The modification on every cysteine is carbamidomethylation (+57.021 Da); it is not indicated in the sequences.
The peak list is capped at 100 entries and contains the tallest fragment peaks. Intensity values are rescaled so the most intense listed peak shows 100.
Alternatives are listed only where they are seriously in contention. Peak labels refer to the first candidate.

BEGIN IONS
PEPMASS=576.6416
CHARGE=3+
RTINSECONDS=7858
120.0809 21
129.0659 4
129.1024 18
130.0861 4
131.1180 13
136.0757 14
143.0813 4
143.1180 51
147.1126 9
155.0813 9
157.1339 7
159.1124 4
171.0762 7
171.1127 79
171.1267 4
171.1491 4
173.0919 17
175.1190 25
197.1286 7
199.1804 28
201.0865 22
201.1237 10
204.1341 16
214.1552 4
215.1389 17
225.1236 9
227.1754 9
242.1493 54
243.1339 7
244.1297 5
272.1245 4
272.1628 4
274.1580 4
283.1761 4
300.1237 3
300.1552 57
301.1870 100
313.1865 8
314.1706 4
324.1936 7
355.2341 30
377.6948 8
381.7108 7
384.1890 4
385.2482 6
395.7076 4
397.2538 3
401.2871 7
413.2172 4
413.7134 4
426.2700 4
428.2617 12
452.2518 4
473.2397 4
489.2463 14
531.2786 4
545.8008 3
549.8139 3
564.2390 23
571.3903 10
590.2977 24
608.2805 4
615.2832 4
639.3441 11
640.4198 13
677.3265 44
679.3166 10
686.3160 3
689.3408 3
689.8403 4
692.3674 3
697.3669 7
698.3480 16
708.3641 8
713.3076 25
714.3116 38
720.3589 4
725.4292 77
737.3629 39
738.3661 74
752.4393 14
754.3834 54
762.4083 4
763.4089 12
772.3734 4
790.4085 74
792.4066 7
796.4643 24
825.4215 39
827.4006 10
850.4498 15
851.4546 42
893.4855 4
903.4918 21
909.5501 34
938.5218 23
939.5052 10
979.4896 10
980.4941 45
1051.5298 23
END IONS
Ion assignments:
  790.41 b(6)
  754.38 y(7)
  242.15 int. LAG
  677.33 b(5)
  737.36 y(7)-NH3
  825.42 y(8)
  355.23 int. LLAG
  564.24 b(4)
  903.49 b(7)
  129.10 y(1)-H2O
  136.08 imm(Y)
  147.11 y(1)
  377.69 y(7)^2+
  697.37 y(6)
  413.22 y(8)^2+
  762.41 a(6)
  130.09 y(1)-NH3
  452.25 b(7)^2+
  395.71 b(6)^2+
  397.25 y(3)
Putative IDs:
  ERYDILLAGGQDHLK (almost certain)
Backbone bonds with an ion: 8 of 14
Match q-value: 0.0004
Order not shown by the fragments: E1-D4, G10-D12, H13-L14

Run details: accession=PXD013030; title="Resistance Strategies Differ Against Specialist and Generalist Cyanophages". Sample conditions: organism: Synechococcus; treatment: uninfected. Digestion of the proteins employed trypsin. Instrument and fragmentation method: Q Exactive, HCD.